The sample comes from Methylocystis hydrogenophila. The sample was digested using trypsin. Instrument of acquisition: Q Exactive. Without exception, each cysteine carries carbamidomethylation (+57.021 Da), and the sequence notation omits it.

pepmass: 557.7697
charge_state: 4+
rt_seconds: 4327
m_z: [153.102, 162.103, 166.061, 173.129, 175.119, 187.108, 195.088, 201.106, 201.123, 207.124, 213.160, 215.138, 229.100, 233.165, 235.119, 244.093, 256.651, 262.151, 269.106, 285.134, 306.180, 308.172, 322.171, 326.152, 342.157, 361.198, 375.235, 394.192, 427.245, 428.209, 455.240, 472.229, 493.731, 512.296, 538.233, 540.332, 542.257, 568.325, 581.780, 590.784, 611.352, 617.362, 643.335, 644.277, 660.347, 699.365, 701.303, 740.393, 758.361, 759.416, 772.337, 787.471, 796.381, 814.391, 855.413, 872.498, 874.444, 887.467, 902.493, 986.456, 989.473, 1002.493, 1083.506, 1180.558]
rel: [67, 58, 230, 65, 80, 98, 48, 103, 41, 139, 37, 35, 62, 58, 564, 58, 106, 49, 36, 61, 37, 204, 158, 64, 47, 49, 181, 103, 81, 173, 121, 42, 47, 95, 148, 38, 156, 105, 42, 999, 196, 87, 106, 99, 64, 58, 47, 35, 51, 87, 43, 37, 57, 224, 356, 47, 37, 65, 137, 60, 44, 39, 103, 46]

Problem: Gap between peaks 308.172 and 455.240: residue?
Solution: The observed gap, 147.068, agrees with the residue mass of phenylalanine (F), 147.068.

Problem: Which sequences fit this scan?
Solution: LGHFLMDPHPPMPDMHLSR [very high, 99%]

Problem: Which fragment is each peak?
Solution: 153.102 [b2-H2O]; 173.129 [LS-CO internal]; 175.119 [y1]; 195.088 [GH internal]; 201.106 [PM-CO internal]; 201.123 [LS internal]; 207.124 [PH-CO internal]; 229.100 [PM internal]; 235.119 [PH internal]; 256.651 [y4 2+]; 262.151 [y2]; 269.106 [MH internal]; 285.134 [HF internal]; 308.172 [b3]; 322.171 [y5 2+]; 326.152 [PPM internal]; 342.157 [GHF internal]; 375.235 [y3]; 394.192 [y10 3+]; 427.245 [a4]; 428.209 [y7 2+]; 455.240 [b4]; 472.229 [y12 3+]; 493.731 [y8 2+]; 512.296 [y4]; 538.233 [PPMPD internal]; 540.332 [a5]; 542.257 [y9 2+]; 568.325 [b5]; 581.780 [y10-H2O 2+]; 590.784 [y10 2+]; 643.335 [y5]; 699.365 [b6]; 758.361 [y6]; 796.381 [b7-H2O]; 814.391 [b7]; 855.413 [y7]; 986.456 [y8]; 1083.506 [y9]; 1180.558 [y10]
Likely interfering peptide: LDFEPELPR (2+, m/z 558.29): 611.352 [y5]; 740.393 [y6]; 887.467 [y7]; 1002.493 [y8]